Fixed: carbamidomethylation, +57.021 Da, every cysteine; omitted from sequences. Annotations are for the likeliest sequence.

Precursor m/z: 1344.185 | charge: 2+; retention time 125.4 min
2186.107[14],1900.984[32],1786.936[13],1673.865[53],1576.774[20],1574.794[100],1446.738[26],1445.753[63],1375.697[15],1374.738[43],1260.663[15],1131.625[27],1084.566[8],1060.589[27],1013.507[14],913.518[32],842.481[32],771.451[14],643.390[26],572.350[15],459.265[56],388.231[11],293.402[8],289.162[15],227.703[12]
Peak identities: 289.162 y2; 388.231 y3; 459.265 y4; 572.350 y5; 643.390 y6; 771.451 y7; 842.481 y8; 913.518 y9; 1013.507 b10; 1060.589 y10; 1084.566 y21-H2O++; 1131.625 y11; 1260.663 y12; 1445.753 y14; 1574.794 y15; 1673.865 y16; 1786.936 y17; 1900.984 y18; 2186.107 y21
Rank 1: AGWSVGDLNLVEANEAFAAQAIAVNR at M+1
ID confidence: fairly high
Molecular formula: C118H184N34O38; Theoretical neutral mass: 2685.3511 Da; Share of listed intensity explained: 82%; Observed mass: 2686.355 Da (M+1 peak)

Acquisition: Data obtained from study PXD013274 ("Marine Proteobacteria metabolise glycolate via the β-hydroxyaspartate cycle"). The sample under study is from Paracoccus denitrificans PD1222. Sample details: strain: PD1222; material: cells; time: mid-exponential phase; extract: SDS lysate, tryptic peptides (SP3). Peptides were generated by digestion with trypsin. Mass spectrometer used: Q Exactive.